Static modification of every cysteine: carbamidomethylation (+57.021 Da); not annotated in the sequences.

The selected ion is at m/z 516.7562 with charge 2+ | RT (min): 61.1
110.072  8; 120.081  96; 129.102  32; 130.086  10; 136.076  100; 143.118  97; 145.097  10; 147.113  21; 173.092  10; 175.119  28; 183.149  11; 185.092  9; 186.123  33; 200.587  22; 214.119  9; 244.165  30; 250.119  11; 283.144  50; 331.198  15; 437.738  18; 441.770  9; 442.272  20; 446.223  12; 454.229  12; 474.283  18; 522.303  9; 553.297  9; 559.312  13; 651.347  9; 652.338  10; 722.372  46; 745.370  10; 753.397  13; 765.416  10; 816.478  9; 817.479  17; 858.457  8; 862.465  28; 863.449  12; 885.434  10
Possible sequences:
- FYYIDSPK	99%
Chemical formula: C51H69N9O14; Calculated mass: 1031.4964 Da; Share of listed intensity explained: 49%; Backbone bonds with an ion: 7 of 7; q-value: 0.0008; From protein: Regucalcin (GEV33_010963, A0A8J6HCQ4); Position in protein: 2239-2246; Protein's organism: Tenebrio molitor; Precursor neutral mass: 1031.498 Da
Peak identities: 147.113 y1, 244.165 y2, 331.198 y3, 446.223 y4, 559.312 y5, 722.372 y6, 885.434 y7, 129.102 y1-H2O, 130.086 y1-NH3, 283.144 a2, 185.092 internal-SP, 120.081 Imm-F, 136.076 Imm-Y

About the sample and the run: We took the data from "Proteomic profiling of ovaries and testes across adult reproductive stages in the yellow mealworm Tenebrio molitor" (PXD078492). Sample: Tenebrio molitor. Conditions of this sample: material: ovary; time: 1 days post-eclosion. The proteins were cleaved with trypsin. Acquisition: HCD on Q Exactive HF.